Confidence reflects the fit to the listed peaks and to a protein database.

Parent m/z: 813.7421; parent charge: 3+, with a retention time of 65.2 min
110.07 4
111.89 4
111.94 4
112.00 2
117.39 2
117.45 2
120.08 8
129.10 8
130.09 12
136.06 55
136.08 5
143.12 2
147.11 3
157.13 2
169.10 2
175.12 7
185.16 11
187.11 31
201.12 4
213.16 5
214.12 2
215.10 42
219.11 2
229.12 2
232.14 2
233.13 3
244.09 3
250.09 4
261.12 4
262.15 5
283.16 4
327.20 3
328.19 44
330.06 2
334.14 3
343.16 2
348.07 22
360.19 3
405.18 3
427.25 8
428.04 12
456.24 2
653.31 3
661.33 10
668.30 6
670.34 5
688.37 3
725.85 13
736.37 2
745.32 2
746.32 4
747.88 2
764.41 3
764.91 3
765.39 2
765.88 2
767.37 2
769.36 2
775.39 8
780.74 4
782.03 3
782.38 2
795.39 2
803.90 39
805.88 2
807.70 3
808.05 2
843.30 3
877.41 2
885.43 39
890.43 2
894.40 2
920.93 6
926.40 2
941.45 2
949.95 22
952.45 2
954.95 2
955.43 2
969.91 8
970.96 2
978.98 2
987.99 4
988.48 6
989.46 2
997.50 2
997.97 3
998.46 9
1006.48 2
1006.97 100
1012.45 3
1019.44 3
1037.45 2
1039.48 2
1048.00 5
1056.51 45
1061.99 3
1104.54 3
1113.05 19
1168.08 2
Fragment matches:
mz,ion
1006.97,y19++
1056.51,y20++
328.19,b3+
215.10,b2+
803.90,y16++
885.43,y17++
187.11,a2+
949.95,y18++
1113.05,y21++
725.85,y14++
185.16,VL-CO internal
661.33,y13++
998.46,y19-NH3++
427.25,b4+
775.39,y15++
175.12,y1+
668.30,y6+
1048.00,y20-NH3++
213.16,VL internal
262.15,y2+
670.34,b6+
136.08,imm Y
201.12,VE-CO internal
653.31,b6-NH3+
997.97,y19-H2O++
1104.54,y21-NH3++
327.20,LVN internal
244.09,NE internal
952.45,y9+
767.37,y7+
214.12,VN internal
808.05,precursor-NH3+++
343.16,VNE internal
456.24,LVNE internal
229.12,VE internal
795.39,y16-NH3++
890.43,b8+
Matches:
- DVLVNEYGVEGGRVNAVGYGESR 99%
Modified residues: none; Explained intensity: 65%; Bonds covered: 14 of 22; Source protein: Outer membrane porin F (oprF, P13794); Location: 302-324; Organism: Pseudomonas aeruginosa

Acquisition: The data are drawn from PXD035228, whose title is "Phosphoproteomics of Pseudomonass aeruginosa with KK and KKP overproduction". Sample from Pseudomonas aeruginosa PAO1. The sample: strain: PAO1; genotype: overexpression of pfkA-pfkB-pfpC (KKP) from pHERD20T; treatment: L-arabinose induction; medium: LB with ampicillin. The enzyme used for digestion was trypsin. The instrument in this experiment was Q Exactive HF; ions were fragmented by HCD.